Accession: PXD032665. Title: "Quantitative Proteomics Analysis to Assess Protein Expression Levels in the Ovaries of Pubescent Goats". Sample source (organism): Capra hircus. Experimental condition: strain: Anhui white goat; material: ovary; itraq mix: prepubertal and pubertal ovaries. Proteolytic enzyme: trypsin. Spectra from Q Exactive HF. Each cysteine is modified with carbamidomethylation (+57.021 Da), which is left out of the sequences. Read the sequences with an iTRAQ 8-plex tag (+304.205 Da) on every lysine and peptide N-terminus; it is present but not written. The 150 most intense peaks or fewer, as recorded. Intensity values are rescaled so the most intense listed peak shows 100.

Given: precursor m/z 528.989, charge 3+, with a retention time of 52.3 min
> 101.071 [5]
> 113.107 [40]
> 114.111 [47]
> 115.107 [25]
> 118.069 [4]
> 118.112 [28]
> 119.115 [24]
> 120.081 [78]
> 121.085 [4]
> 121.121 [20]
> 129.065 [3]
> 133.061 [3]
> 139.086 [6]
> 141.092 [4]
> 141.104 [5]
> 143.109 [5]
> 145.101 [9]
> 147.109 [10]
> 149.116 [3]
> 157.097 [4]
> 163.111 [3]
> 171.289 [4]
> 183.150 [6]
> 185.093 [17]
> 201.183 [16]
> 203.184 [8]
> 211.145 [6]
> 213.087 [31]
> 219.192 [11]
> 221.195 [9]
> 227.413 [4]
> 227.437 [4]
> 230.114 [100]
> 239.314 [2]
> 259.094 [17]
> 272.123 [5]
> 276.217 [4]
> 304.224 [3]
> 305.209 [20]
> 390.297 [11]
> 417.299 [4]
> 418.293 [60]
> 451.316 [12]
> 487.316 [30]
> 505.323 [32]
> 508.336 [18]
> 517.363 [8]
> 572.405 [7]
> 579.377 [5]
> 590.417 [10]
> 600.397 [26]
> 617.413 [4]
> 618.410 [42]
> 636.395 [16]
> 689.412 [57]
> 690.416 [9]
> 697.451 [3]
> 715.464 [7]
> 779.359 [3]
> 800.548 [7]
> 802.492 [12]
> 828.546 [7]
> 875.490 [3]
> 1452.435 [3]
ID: IVGDLFGAGK
How sure: very high, 99%
Mods: only the fixed ones | Formula: C59[13C]14H121N17[15N]2O19 | Calculated monoisotopic mass: 1583.9497 Da | Matched intensity: 42% | Stretches of unproven order: G3-D4
Ions assigned: 418.293 [b1], 689.412 [b4], 114.111 [reporter ion], 113.107 [reporter ion], 118.112 [reporter ion], 115.107 [reporter ion], 119.115 [reporter ion], 121.121 [reporter ion], 305.209 [intact tag], 508.336 [y2], 636.395 [y4], 451.316 [y1], 802.492 [b5], 390.297 [a1], 690.416 [b4 iso1], 517.363 [b2], 272.123 [int. VGD], 579.377 [y3]